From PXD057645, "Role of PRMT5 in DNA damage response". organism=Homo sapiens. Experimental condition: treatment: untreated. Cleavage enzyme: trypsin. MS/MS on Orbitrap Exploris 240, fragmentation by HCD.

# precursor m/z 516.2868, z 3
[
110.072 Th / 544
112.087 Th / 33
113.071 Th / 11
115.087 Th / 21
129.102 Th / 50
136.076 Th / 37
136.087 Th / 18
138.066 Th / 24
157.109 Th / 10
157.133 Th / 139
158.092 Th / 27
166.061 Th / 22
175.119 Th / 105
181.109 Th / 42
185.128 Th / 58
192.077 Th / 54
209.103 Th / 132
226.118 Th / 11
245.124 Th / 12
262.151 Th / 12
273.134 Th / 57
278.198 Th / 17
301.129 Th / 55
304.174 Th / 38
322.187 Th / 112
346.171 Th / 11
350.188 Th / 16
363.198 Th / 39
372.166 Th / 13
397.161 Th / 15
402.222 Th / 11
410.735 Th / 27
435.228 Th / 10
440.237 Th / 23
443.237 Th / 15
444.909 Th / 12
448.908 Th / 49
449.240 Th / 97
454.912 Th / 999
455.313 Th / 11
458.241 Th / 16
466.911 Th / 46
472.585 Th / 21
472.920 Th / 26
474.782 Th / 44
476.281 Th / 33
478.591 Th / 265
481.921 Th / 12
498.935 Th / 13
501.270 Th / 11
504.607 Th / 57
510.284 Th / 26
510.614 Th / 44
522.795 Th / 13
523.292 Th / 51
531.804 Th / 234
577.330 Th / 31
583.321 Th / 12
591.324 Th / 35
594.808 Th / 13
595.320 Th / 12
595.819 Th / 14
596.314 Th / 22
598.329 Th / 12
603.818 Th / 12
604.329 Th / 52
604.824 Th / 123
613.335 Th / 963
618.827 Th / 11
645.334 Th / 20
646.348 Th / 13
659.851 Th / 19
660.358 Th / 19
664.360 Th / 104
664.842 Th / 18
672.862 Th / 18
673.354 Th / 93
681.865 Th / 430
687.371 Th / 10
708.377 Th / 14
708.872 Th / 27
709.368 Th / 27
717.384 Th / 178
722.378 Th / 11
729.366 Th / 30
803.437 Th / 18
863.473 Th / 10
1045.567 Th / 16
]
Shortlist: {"LAHYNKRSTITSR": "very strong"}
Modified residues: none | Formula: C66H111N23O20 | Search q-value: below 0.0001
Explained peaks:
  110.072 imm(H)
  112.087 imm(R-NH3)
  136.076 imm(Y)
  157.109 y1-H2O
  157.133 a2
  158.092 y1-NH3
  175.119 y1
  181.109 internal-AH-CO
  185.128 b2
  209.103 internal-AH
  245.124 y2-NH3
  262.151 y2
  273.134 internal-HY-CO
  301.129 internal-HY
  304.174 b3-H2O
  322.187 b3
  346.171 y3-NH3
  363.198 y3
  372.166 internal-AHY
  402.222 y7-NH3²⁺
  410.735 y7²⁺
  454.912 y11³⁺
  474.782 y8²⁺
  476.281 y4
  478.591 y12³⁺
  510.284 p-H2O³⁺
  510.614 p-NH3³⁺
  522.795 y9-H2O²⁺
  523.292 y9-NH3²⁺
  531.804 y9²⁺
  577.330 y5
  604.329 y10-H2O²⁺
  604.824 y10-NH3²⁺
  613.335 y10²⁺
  646.348 y6-H2O
  664.360 y6
  672.862 y11-H2O²⁺
  673.354 y11-NH3²⁺
  681.865 y11²⁺
  708.377 y12-H2O²⁺
  708.872 y12-NH3²⁺
  709.368 y12-NH3²⁺+i
  717.384 y12²⁺
  803.437 y7-NH3
  1045.567 y9-NH3